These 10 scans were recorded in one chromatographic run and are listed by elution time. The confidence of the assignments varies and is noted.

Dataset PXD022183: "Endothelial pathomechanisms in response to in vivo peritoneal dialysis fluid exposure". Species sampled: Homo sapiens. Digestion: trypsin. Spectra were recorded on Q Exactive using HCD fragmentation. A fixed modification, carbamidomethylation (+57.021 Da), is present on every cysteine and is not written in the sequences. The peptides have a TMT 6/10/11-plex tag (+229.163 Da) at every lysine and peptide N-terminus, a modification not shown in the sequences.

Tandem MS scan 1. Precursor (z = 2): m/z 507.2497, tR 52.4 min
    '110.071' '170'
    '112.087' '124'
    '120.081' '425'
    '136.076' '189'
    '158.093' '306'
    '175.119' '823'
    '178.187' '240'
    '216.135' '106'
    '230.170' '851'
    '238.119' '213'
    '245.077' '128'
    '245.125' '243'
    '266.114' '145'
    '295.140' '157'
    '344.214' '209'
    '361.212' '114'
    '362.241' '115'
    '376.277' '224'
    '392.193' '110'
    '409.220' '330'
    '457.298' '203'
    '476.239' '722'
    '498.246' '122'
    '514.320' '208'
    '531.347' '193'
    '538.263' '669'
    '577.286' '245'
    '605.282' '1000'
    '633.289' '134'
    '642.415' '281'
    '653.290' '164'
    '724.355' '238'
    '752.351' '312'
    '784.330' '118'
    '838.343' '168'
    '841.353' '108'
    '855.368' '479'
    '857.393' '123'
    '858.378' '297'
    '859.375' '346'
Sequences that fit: unassigned

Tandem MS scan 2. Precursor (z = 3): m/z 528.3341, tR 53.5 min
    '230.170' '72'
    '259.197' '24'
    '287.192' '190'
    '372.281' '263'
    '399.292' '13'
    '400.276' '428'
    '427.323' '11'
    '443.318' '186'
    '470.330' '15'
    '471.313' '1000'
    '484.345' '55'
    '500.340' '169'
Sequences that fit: unidentified

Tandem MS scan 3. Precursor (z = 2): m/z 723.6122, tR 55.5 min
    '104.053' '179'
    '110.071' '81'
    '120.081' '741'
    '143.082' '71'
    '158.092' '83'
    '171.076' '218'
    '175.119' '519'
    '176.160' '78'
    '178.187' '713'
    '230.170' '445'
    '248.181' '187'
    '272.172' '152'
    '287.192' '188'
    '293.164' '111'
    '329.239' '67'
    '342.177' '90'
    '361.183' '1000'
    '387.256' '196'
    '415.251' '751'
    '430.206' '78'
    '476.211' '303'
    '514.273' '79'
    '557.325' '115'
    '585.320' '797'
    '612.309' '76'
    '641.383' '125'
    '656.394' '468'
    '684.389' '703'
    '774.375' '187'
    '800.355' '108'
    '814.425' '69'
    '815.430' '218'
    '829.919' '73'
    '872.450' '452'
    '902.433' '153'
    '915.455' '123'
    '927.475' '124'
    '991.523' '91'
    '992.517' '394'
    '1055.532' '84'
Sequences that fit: unknown

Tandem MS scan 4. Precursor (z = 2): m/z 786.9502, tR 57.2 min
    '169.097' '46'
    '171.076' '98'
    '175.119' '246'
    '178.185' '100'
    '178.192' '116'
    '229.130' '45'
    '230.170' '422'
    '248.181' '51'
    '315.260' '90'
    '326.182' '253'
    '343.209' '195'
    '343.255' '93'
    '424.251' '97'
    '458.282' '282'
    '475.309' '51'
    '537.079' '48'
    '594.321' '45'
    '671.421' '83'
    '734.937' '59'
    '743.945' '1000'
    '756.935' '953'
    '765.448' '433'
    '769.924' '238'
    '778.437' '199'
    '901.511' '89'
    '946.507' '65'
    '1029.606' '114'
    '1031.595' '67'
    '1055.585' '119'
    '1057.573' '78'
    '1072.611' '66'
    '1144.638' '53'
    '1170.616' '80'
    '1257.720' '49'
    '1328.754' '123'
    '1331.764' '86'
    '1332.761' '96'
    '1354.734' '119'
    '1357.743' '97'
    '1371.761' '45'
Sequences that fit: no peptide assigned

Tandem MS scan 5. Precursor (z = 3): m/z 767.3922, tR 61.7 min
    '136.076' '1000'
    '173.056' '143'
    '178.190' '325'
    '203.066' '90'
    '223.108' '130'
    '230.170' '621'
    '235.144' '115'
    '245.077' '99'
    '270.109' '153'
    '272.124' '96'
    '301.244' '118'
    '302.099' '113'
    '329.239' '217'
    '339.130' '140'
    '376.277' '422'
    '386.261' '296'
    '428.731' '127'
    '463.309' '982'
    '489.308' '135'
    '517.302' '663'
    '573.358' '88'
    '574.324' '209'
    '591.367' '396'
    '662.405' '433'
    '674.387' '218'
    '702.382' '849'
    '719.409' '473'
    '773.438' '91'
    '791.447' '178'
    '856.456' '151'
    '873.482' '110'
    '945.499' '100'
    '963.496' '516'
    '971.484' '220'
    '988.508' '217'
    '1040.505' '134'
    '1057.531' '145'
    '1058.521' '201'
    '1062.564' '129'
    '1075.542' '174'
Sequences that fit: unidentified

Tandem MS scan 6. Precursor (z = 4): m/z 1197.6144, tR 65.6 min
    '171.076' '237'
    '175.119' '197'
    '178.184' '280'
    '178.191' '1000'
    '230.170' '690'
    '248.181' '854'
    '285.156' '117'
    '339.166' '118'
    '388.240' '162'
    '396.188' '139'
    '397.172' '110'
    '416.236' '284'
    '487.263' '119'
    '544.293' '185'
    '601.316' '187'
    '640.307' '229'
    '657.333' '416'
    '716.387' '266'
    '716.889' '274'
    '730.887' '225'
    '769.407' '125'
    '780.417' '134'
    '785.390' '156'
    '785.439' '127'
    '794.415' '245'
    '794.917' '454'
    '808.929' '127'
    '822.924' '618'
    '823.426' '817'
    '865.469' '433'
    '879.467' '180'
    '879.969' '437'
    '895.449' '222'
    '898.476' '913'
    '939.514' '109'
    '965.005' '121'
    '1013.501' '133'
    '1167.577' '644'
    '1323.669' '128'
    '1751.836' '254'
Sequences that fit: none found

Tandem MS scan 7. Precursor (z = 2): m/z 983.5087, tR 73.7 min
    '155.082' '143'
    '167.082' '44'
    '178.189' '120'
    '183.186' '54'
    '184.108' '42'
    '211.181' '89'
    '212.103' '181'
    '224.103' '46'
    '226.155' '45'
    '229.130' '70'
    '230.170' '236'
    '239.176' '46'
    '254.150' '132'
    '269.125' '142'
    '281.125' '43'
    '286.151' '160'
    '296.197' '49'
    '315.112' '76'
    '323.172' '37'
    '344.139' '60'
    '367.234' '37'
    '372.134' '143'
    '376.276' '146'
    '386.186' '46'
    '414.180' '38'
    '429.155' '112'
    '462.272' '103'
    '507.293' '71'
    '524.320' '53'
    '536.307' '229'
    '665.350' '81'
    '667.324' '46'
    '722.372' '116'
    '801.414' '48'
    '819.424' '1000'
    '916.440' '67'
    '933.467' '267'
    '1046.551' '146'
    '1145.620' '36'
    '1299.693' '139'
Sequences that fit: no peptide assigned

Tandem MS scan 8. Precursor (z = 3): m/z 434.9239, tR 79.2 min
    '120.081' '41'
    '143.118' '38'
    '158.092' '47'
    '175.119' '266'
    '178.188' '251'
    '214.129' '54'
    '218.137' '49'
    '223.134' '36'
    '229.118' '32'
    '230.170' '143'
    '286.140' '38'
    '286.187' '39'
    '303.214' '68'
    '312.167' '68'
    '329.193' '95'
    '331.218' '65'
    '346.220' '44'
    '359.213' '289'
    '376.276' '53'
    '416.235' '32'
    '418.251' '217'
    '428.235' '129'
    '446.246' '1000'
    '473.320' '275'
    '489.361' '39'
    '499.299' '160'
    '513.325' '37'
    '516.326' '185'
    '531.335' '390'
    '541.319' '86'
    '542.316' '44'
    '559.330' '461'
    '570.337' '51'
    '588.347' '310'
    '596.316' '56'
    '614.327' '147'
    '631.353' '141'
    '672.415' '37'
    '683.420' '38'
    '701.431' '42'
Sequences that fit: no reliable match

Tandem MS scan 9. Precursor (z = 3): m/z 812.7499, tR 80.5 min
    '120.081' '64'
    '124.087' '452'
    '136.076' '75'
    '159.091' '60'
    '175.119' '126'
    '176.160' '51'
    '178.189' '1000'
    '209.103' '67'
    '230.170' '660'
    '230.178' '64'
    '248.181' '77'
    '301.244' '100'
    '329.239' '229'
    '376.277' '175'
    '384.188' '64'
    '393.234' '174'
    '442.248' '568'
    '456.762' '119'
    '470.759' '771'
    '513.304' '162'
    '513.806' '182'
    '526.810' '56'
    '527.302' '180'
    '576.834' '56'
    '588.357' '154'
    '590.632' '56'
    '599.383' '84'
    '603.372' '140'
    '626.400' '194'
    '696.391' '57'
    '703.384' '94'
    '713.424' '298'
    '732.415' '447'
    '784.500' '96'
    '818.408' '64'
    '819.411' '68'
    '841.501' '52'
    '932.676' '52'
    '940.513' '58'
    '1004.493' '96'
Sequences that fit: no reliable match

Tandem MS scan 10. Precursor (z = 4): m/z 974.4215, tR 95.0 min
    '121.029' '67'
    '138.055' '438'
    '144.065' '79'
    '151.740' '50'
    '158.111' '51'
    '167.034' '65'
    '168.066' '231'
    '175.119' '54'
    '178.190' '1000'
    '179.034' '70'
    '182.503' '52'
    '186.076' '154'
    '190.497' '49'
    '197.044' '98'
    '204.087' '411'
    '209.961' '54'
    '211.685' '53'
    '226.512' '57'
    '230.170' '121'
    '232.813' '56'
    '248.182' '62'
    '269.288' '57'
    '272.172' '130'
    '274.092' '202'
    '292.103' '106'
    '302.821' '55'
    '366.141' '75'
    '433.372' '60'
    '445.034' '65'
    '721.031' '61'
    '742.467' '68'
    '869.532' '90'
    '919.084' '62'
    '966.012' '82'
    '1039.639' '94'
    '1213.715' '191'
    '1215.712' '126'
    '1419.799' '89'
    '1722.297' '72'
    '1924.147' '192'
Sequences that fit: none found